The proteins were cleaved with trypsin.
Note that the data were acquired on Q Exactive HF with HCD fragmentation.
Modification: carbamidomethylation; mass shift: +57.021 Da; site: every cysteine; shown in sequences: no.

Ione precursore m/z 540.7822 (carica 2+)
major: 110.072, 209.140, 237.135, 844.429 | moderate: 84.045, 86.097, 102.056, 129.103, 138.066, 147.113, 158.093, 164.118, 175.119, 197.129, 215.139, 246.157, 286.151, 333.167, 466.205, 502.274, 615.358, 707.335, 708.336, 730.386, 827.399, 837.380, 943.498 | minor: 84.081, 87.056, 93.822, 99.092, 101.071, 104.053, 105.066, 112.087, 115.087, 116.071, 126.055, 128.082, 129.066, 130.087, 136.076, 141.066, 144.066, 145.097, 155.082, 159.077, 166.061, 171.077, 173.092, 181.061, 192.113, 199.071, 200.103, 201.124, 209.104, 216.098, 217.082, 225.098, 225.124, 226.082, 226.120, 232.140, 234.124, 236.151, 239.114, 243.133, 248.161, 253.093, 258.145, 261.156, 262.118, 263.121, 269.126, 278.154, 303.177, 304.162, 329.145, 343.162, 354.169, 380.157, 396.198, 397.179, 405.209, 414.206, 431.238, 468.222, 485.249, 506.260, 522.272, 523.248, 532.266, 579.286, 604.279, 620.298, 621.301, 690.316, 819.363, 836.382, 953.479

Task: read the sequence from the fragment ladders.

The precursor appears at m/z 540.7822 with charge 2+; its neutral mass is 1079.550 Da.

y series, read from the C-terminus, beginning at water plus a proton (19.018):
y1 175.119: +156.101 = R
y2 303.177: +128.058 = Q
y3 431.238: +128.061 = Q
y4 502.274: +71.036 = A
y5 615.358: +113.084 = L/I
y6 730.386: +115.028 = D
y7 844.429: +114.043 = N
y8 943.498: +99.069 = V
The last y ion falls 137.06 short of MH+, which corresponds to H

Series: b; read from: N-terminus; start: a proton (1.007):
b2 237.135: +236.128 = a gap consistent with H + V
b4 466.205: +229.070 = a gap consistent with D + N
b5 579.286: +113.081 = L/I

Match: HVNDLAQQR, calculated mass 1079.547 Da. These steps cannot tell L from I.

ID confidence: very strong
Marked peaks: {"Imm-Q-NH3": 84.045, "Imm-L/I": 86.097, "Imm-N": 87.056, "Imm-Q": 101.071, "Imm-H": 110.072, "Imm-R-NH3": 112.087, "y1-NH3": 158.093, "y1": 175.119, "internal AQ": 200.103, "a2": 209.140, "b2": 237.135, "y2-NH3": 286.151, "y2": 303.177, "internal VND": 329.145, "b3-H2O": 333.167, "internal NDL": 343.162, "y3-NH3": 414.206, "y3": 431.238, "b4": 466.205, "y4-NH3": 485.249, "y4": 502.274, "parent-NH3++": 532.266, "b5": 579.286, "y5": 615.358, "y6": 730.386, "y7-NH3": 827.399, "y7": 844.429, "y8": 943.498}